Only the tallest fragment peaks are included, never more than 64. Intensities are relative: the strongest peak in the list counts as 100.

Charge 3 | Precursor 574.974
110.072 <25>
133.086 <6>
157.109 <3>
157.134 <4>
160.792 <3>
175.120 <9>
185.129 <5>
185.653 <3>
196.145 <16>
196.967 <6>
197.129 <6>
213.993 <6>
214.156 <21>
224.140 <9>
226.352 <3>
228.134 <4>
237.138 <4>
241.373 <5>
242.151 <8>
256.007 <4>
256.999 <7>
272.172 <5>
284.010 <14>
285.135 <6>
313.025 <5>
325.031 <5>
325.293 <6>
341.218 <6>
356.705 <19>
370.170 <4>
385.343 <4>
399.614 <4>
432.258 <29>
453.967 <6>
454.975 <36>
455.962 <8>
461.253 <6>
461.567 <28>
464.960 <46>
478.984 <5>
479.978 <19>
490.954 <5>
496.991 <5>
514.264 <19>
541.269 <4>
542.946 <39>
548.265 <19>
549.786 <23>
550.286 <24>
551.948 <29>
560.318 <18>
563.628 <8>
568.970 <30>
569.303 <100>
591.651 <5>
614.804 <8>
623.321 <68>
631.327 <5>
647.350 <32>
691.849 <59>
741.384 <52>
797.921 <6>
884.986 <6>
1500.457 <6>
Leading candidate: QLVHFAWEHFRPR
Certainty: firm
Modified residues: none | Chemical formula: C82H115N25O17 | Intensity explained: 55% | Protein match: Opioid growth factor receptor (OGFR, Q9NZT2) | Location: 269-281 | Neutral mass: 1721.900 Da
Annotation:
110.072 <25> "H immonium"
133.086 <6> "?"
157.109 <3> "y1-18"
157.134 <4> "?"
160.792 <3> "?"
175.120 <9> "y1"
185.129 <5> "?"
185.653 <3> "?"
196.145 <16> "?"
196.967 <6> "?"
197.129 <6> "?"
213.993 <6> "?"
214.156 <21> "a2"
224.140 <9> "b2-18"
226.352 <3> "?"
228.134 <4> "?"
237.138 <4> "internal VH"
241.373 <5> "?"
242.151 <8> "b2"
256.007 <4> "?"
256.999 <7> "?"
272.172 <5> "y2"
284.010 <14> "?"
285.135 <6> "internal HF"
313.025 <5> "?"
325.031 <5> "?"
325.293 <6> "?"
341.218 <6> "b3"
356.705 <19> "y5(2+)"
370.170 <4> "?"
385.343 <4> "?"
399.614 <4> "?"
432.258 <29> "?"
453.967 <6> "?"
454.975 <36> "?"
455.962 <8> "?"
461.253 <6> "b4-17"
461.567 <28> "y10(3+)"
464.960 <46> "?"
478.984 <5> "?"
479.978 <19> "?"
490.954 <5> "?"
496.991 <5> "?"
514.264 <19> "y7(2+)"
541.269 <4> "y8-17(2+)"
542.946 <39> "?"
548.265 <19> "?"
549.786 <23> "y8(2+)"
550.286 <24> "y8(2+)+i"
551.948 <29> "?"
560.318 <18> "?"
563.628 <8> "?"
568.970 <30> "p-18(3+)"
569.303 <100> "p-17(3+)"
591.651 <5> "?"
614.804 <8> "y9-17(2+)"
623.321 <68> "y9(2+)"
631.327 <5> "?"
647.350 <32> "?"
691.849 <59> "y10(2+)"
741.384 <52> "y11(2+)"
797.921 <6> "y12(2+)"
884.986 <6> "?"
1500.457 <6> "?"

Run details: The sample was obtained from Homo sapiens. Proteolytic enzyme: trypsin. Fragmentation | HCD.